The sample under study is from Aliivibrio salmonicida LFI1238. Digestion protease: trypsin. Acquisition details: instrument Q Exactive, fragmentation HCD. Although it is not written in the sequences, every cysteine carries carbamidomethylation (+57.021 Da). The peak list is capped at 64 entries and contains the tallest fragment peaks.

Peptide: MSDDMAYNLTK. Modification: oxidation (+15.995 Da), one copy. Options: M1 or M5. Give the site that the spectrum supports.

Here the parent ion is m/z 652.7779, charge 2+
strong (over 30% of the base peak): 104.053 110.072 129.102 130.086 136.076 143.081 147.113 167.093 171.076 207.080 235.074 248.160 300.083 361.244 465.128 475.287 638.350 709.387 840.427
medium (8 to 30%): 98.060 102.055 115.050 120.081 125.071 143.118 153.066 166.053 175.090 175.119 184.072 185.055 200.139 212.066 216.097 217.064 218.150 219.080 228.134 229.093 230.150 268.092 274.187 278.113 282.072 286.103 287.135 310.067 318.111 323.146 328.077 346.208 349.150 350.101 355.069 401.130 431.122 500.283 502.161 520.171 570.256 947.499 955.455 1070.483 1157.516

The ion evidence from b2 at 235.074, b4 at 465.128 and y7 at 840.427 matches a modified M1 and not a modification on M5. site: M1 | peptide: M[+15.9949]SDDMAYNLTK.

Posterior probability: 0.99
Annotated peaks:
  129.102 y1-18
  207.080 a2
  248.160 y2
  104.053 imm. M
  709.387 y6
  235.074 b2
  147.113 y1
  638.350 y5
  130.086 y1-17
  475.287 y4
  171.076 b2-64
  136.076 imm. Y
  361.244 y3
  840.427 y7
  465.128 b4
  278.113 internal-YN
  349.150 internal-AYN
  955.455 y8
  230.150 y2-18
  350.101 b3
  1070.483 y9
  286.103 b3-64
  228.134 internal-NL
  1157.516 y10
  217.064 b2-18
  200.139 internal-NL-28
  318.111 internal-DMA
  570.256 y10-18^2
  401.130 b4-64